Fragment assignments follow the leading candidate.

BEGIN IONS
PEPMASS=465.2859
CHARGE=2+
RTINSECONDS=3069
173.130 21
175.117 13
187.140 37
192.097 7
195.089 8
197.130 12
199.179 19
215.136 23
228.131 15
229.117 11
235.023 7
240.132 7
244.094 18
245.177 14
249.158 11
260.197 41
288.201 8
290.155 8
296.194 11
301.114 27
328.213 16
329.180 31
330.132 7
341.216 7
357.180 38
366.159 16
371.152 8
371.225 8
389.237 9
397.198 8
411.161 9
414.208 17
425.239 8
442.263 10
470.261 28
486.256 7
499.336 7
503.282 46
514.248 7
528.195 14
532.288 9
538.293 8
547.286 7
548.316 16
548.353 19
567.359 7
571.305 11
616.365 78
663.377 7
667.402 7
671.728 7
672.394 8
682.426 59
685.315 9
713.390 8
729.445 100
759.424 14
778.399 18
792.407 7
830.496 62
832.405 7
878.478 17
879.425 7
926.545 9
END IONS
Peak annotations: 173.130 -> a2, 260.197 -> y2, 296.194 -> b3-H2O, 341.216 -> LLN internal, 371.225 -> y3-H2O, 389.237 -> y3, 442.263 -> TLLN internal, 470.261 -> LLNE internal, 486.256 -> y4-NH3, 503.282 -> y4, 616.365 -> y5, 729.445 -> y6, 830.496 -> y7
Sequences that fit:
1) VTLLNELK | confident, 99%
Calculated monoisotopic mass: 928.5593 Da; Mass error: -2.2 ppm; Cleavages seen: 6 of 7; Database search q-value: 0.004; Measured neutral mass: 928.557 Da; Order taken from the database: L7-K8

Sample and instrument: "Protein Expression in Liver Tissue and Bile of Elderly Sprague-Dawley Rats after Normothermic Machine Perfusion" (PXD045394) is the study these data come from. Species of origin: Rattus norvegicus. Recorded for this sample: strain: Sprague-Dawley; material: liver tissue. The protein sample was treated with trypsin for digestion. The instrument was impact II.